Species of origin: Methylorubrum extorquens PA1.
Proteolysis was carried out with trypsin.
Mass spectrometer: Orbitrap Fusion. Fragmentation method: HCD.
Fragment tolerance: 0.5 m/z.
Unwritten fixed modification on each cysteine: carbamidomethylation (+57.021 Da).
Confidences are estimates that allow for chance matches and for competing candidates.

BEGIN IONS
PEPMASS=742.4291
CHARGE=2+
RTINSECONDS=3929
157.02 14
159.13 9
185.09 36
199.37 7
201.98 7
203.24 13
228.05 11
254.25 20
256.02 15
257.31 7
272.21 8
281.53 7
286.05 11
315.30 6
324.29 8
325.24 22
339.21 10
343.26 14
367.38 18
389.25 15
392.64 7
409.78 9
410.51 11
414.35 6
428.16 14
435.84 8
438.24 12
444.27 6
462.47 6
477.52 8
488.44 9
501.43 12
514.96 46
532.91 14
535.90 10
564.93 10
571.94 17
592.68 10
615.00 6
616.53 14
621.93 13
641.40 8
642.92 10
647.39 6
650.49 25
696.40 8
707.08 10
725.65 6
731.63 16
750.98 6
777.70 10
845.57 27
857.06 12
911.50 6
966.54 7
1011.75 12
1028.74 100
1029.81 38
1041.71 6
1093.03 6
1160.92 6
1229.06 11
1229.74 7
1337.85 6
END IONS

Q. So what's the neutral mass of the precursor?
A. The expression (m/z − 1.00728) × 2 evaluates to 1482.844 Da.

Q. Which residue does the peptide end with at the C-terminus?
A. K, lysine.

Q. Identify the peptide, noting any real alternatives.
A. ALASLPSLDELRAK
Reliability: 99%
Other possibilities: none found

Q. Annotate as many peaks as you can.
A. 185.09 b2 | 256.02 b3 | 315.30 a4 | 325.24 b4-H2O | 343.26 b4 | 438.24 b5-H2O | 514.96 y9++ | 615.00 y11++ | 616.53 y5 | 641.40 y12-H2O++ | 650.49 y12++ | 707.08 y13++ | 725.65 a8 | 731.63 y6 | 1028.74 y9 | 1029.81 y9 iso1 | 1337.85 b13

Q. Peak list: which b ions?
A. b2, b3, b4 and b13.